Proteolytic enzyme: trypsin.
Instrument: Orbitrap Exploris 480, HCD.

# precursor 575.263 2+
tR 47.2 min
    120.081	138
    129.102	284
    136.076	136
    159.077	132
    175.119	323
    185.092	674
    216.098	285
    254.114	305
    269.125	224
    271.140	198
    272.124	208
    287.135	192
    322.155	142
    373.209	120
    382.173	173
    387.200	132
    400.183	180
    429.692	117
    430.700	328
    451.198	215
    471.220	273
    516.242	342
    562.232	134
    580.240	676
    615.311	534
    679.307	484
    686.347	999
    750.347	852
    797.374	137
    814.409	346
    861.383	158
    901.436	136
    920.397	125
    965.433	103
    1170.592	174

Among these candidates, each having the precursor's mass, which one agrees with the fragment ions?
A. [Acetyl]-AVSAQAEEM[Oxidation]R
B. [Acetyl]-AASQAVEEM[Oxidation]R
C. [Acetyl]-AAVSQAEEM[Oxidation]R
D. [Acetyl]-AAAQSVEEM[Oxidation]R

B fits best.

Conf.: very strong
Marked peaks: {"y6-64": 686.347, "y6": 750.347, "y4": 580.240, "b2": 185.092, "y5-64": 615.311, "y5": 679.307, "y7-64": 814.409, "y4-64": 516.242, "y7-18^2+": 430.700, "y1": 175.119, "b3-18": 254.114, "int SQ": 216.098, "b5": 471.220, "int ASQ-18": 269.125, "y3": 451.198, "b3": 272.124, "int ASQ": 287.135, "b4": 400.183, "b4-18": 382.173, "y7-17": 861.383, "y2": 322.155, "y8-64": 901.436, "y4-18": 562.232, "int AS": 159.077, "y3-64": 387.200, "y8": 965.433}